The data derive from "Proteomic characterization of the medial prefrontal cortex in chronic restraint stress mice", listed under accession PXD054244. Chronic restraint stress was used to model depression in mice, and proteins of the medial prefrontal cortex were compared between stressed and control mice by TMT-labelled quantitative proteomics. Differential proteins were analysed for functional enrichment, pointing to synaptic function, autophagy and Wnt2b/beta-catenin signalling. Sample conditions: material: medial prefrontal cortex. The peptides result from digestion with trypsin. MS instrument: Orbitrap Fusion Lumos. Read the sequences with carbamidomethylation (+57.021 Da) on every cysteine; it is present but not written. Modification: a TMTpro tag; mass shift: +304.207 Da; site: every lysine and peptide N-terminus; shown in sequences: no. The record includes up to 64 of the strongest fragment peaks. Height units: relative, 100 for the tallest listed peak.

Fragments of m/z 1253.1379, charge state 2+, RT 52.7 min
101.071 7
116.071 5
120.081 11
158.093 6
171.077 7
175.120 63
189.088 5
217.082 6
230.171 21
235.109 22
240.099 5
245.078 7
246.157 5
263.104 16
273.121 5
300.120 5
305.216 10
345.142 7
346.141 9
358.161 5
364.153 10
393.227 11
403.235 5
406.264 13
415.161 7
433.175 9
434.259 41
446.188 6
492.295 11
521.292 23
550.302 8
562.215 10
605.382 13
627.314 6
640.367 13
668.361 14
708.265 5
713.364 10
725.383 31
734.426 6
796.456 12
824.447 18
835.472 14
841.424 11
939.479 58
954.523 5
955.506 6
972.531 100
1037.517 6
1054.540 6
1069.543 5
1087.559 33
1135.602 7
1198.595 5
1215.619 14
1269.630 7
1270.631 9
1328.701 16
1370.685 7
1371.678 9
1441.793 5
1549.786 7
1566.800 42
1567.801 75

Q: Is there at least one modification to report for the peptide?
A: No, none to report.

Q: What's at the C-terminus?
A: Arginine, i.e. R.

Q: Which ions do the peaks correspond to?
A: y13 isotope (1567.80), y1 (175.12), b6 (939.48), y13 (1566.80), b1 (434.26), b4 (725.38), b2 (521.29), internal-SF (235.11), b5 (824.45), b3 (668.36), a3 (640.37), a1 (406.26), a5 (796.46), immonium F (120.08), y6 (841.42), intact tag (305.22), y5 (713.36), y11 isotope (1371.68), y10 isotope (1270.63), y4 (550.30), y10 (1269.63), y11 (1370.69), internal-TS-H2O (171.08), b8 (1135.60), y13-NH3 (1549.79), immonium Q (101.07), y8-NH3 (1037.52), y8 (1054.54), internal-PVTSQN (627.31), y1-NH3 (158.09), y2-NH3 (273.12), y3 (403.24), internal-TS (189.09)

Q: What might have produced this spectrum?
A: ESFGVDPVTSQNVQYFLDR [secure, 99%]

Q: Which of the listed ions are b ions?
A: b1, b2, b3, b4, b5, b6 and b8.

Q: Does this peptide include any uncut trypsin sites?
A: None present.